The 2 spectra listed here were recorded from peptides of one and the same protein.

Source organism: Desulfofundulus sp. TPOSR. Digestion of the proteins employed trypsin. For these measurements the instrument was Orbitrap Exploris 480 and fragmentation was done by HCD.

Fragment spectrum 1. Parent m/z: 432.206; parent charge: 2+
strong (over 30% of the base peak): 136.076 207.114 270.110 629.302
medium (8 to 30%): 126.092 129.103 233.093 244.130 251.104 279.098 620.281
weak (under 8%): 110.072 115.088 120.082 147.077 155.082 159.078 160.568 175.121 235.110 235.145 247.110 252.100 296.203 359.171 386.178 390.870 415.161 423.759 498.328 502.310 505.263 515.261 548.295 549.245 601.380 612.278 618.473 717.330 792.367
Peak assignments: 147.077 [y1] | 244.130 [y2] | 515.261 [y4] | 629.302 [y5] | 792.367 [y6] | 235.110 [b2] | 620.281 [b5] | 717.330 [b6] | 359.171 [b6++] | 612.278 [y5-NH3] | 207.114 [a2] | 386.178 [int. NRD] | 549.245 [int. YNRD] | 136.076 [imm Y]
Candidate: AYNRDPQ
Chance of being right: 0.95
Also possible: n/a

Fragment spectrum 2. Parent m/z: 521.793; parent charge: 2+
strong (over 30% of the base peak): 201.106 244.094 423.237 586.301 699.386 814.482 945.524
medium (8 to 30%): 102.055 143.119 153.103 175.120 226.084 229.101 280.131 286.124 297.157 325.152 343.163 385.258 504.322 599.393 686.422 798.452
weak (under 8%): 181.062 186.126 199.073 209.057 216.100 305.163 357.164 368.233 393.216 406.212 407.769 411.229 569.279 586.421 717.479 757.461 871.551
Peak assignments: 175.120 [y1] | 385.258 [y3] | 599.393 [y5] | 686.422 [y6] | 757.461 [y7] | 814.482 [y8] | 945.524 [y9] | 229.101 [b2] | 286.124 [b3] | 357.164 [b4] | 368.233 [y3-NH3] | 201.106 [a2] | 216.100 [int. GAS]
Candidate: PMGASTIPLR
Chance of being right: 0.99
Also possible: n/a

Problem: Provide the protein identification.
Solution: Dissimilatory adenylylsulfate reductase beta subunit (SAMN02745219_03057, A0A1M6L4Y0, Desulfofundulus thermosubterraneus).

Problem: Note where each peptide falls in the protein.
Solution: AYNRDPQ (39-45), PMGASTIPLR (72-81).

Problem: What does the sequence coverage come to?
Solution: 12%, that is 17 of 146 residues.